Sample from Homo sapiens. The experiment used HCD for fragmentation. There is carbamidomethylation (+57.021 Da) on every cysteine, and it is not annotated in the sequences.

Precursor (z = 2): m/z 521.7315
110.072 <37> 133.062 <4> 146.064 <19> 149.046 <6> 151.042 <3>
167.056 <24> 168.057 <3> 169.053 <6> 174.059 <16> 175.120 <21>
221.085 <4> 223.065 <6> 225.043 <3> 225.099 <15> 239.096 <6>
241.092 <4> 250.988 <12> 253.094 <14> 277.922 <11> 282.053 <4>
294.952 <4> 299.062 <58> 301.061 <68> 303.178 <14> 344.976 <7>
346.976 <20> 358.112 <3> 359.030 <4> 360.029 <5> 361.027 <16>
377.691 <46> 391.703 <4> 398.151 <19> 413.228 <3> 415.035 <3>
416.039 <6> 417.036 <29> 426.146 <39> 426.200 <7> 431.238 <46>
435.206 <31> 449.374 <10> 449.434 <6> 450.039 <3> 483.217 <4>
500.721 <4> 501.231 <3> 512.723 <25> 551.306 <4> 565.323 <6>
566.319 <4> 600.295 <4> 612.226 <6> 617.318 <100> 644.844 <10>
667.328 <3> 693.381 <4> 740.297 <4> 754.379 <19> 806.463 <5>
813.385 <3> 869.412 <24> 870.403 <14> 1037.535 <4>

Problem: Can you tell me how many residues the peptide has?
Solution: Residues: 7.

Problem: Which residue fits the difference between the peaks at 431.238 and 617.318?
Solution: The residue matching the gap of 186.080 is tryptophan (W), residue mass 186.079.

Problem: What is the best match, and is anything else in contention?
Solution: (+42.01)-MDHWQQR
Posterior probability: 99%

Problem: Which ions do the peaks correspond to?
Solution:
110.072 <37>[immonium H] 133.062 <4>[?] 146.064 <19>[a_1] 149.046 <6>[?] 151.042 <3>[?]
167.056 <24>[?] 168.057 <3>[?] 169.053 <6>[?] 174.059 <16>[b_1] 175.120 <21>[y_1]
221.085 <4>[?] 223.065 <6>[?] 225.043 <3>[?] 225.099 <15>[DH-CO internal] 239.096 <6>[?]
241.092 <4>[?] 250.988 <12>[?] 253.094 <14>[DH internal] 277.922 <11>[?] 282.053 <4>[?]
294.952 <4>[?] 299.062 <58>[?] 301.061 <68>[?] 303.178 <14>[y_2] 344.976 <7>[?]
346.976 <20>[?] 358.112 <3>[?] 359.030 <4>[?] 360.029 <5>[?] 361.027 <16>[?]
377.691 <46>[y_5++] 391.703 <4>[?] 398.151 <19>[a_3] 413.228 <3>[y_3-H2O] 415.035 <3>[?]
416.039 <6>[?] 417.036 <29>[?] 426.146 <39>[b_3] 426.200 <7>[y_6-H2O++] 431.238 <46>[y_3]
435.206 <31>[y_6++] 449.374 <10>[?] 449.434 <6>[?] 450.039 <3>[?] 483.217 <4>[?]
500.721 <4>[?] 501.231 <3>[?] 512.723 <25>[precursor-H2O++] 551.306 <4>[?] 565.323 <6>[?]
566.319 <4>[?] 600.295 <4>[y_4-NH3] 612.226 <6>[b_4] 617.318 <100>[y_4] 644.844 <10>[?]
667.328 <3>[?] 693.381 <4>[?] 740.297 <4>[?] 754.379 <19>[y_5] 806.463 <5>[?]
813.385 <3>[?] 869.412 <24>[y_6] 870.403 <14>[?] 1037.535 <4>[?]